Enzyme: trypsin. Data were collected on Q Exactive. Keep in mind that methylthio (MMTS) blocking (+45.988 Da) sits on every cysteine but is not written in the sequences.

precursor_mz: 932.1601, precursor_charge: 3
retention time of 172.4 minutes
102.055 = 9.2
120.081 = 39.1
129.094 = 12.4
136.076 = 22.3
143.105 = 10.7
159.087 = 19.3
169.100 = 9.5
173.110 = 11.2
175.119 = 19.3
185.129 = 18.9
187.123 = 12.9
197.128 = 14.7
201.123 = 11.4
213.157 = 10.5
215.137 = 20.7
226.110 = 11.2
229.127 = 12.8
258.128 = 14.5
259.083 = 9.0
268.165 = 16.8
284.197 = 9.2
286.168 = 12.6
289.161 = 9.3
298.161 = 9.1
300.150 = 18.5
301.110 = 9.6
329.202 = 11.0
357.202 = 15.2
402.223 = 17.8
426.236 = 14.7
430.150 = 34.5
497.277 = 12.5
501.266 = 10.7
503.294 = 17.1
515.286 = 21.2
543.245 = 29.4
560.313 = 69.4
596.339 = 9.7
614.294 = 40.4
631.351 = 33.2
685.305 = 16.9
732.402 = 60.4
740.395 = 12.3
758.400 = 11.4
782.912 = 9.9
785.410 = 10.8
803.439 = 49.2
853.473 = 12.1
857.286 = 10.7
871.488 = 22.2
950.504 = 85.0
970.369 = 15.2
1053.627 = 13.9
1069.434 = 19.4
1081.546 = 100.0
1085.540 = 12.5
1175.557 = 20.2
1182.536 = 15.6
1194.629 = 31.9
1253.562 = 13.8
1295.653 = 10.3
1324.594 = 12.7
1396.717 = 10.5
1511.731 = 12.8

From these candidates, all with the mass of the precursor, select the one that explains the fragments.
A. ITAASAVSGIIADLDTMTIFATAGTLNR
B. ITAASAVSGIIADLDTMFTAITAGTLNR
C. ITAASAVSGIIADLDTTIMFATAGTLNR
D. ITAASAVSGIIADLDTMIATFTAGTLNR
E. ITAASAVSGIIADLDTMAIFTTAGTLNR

C; ITAASAVSGIIADLDTTIMFATAGTLNR. In terms of matched b and y ions, the counts are 16 for A, 13 for B, 18 for C, 13 for D and 13 for E.

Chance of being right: 0.99
Ion assignments:
120.081: immonium F
175.119: y1
185.129: internal IA
197.128: b2-H2O
215.137: b2
268.165: b3-H2O
284.197: internal GII
289.161: y2
402.223: y8(2+)
426.236: b5-H2O
497.277: b6-H2O
503.294: y4
515.286: b6
560.313: y5
596.339: b7-H2O
631.351: y6
732.402: y7
740.395: b9-H2O
758.400: b9
803.439: y8
853.473: b10-H2O
871.488: b10
950.504: y9
1081.546: y10
1194.629: y11
1295.653: y12
1396.717: y13
1511.731: y14